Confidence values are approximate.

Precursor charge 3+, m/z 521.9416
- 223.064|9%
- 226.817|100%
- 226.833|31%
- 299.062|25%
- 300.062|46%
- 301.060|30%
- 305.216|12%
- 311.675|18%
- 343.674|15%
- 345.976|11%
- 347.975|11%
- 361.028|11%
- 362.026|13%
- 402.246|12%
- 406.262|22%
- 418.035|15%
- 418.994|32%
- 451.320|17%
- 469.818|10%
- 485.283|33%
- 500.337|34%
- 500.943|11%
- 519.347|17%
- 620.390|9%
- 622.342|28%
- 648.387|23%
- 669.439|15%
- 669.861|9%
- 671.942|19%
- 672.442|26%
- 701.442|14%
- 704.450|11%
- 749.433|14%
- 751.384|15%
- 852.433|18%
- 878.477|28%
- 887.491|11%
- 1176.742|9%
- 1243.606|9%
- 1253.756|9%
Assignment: (tmtpro)-TLETEHM(ox)LNR
Probability correct: 99%
Runners-up: none
Mods: a TMTpro tag on the N-terminus and oxidation on M7; Molecular formula: C59[13C]7H111N17[15N]2O22S; Calculated mass: 1562.8047 Da; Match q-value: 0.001; Neutral mass: 1562.803 Da
Peak labels:
305.216 → tag ion
311.675 → y5-CH4SO++
343.674 → y5++
402.246 → y3
406.262 → b1
485.283 → y4-CH4SO
519.347 → b2
620.390 → a3
622.342 → y5-CH4SO
648.387 → b3
749.433 → b4
751.384 → y6-CH4SO
852.433 → y7-CH4SO
878.477 → b5

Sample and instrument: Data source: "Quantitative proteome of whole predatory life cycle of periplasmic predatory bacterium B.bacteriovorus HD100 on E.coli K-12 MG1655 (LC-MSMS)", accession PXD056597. Sample from Bdellovibrio bacteriovorus HD100. Experimental condition: strain: HD100 and K-12 MG1655; material: cell pellet; genotype: wild type; medium: Ca/HEPES buffer. Protease: trypsin. MS instrument: Orbitrap Fusion Lumos.